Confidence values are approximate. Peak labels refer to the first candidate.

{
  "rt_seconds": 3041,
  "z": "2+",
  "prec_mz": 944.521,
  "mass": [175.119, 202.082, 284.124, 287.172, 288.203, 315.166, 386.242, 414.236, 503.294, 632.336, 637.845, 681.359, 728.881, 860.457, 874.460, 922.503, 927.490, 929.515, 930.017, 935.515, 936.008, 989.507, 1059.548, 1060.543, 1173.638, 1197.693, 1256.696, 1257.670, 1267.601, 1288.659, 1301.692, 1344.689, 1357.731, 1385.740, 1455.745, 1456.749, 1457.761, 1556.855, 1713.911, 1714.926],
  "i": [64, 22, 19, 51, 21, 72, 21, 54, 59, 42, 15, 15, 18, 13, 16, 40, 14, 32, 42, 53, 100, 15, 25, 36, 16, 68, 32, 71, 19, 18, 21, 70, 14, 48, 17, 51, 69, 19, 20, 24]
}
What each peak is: 175.119: y1, 202.082: b3, 287.172: a4, 315.166: b4, 386.242: a5, 414.236: b5, 503.294: y4, 632.336: y5, 637.845: y10 2+, 681.359: y11 2+, 874.460: y7, 935.515: precursor-H2O 2+, 936.008: precursor-NH3 2+, 1256.696: b12, 1257.670: y10-NH3, 1344.689: y11-NH3, 1385.740: b13, 1457.761: y12-NH3, 1556.855: y13-NH3, 1713.911: b16, 1714.926: b16 13C
Likeliest peptide: SGGIVISPFRLEELTNR
Est. probability: 99%
PTMs: none | Intensity explained: 65% | Backbone bonds with an ion: 9 of 16 | Protein match: Coiled-coil domain-containing protein 6 (CCDC6, Q16204) | Protein positions: 46-62 | Species: Homo sapiens | Observed mass: 1887.027 Da | Order taken from the database: S1-G3, P8-R10, L11-E12, L14-N16

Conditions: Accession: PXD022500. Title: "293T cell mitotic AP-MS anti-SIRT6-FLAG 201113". The sample material stems from Homo sapiens. Experimental condition: strain: HEK293T; material: cells; treatment: paclitaxel (mitotic arrest); time: mitosis; medium: DMEM with 10% fetal bovine serum; extract: anti-FLAG immunoprecipitation, in-gel digest. Peptides were generated by digestion with trypsin. Peptides were fragmented with HCD and the spectra were recorded on Q Exactive HF.